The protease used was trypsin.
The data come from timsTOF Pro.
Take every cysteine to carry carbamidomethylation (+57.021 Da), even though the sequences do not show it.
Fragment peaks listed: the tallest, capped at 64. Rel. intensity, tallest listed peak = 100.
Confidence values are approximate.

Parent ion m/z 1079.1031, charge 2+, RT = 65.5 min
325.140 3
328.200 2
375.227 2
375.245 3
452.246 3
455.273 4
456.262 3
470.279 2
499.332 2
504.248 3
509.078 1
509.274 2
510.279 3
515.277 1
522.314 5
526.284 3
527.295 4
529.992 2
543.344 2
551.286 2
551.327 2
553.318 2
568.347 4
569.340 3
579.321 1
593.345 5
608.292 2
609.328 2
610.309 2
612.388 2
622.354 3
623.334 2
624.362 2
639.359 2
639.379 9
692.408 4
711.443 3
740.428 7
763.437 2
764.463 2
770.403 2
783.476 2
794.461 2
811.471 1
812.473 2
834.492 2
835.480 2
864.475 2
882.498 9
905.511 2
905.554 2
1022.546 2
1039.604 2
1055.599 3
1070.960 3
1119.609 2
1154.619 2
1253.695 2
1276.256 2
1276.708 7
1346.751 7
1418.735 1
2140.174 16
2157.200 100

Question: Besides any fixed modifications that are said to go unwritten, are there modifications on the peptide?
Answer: No.

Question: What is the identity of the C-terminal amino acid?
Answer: Arginine, symbol R.

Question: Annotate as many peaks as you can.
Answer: 2157.200 p | 639.379 b_7 | 882.498 b_10 | 740.428 b_8 | 1346.751 y_14 | 593.345 y_5 | 692.408 y_6 | 568.347 b_6 | 622.354 b_7-NH3 | 452.246 b_5-NH3 | 1119.609 y_11 | 1022.546 y_22 2+ | 763.437 y_7 | 905.511 y_9 | 783.476 a_9 | 551.327 b_6-NH3 | 834.492 y_8 | 811.471 b_9

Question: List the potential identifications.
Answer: IIGNAVATAAGVDVAAAVAFLSR - 0.99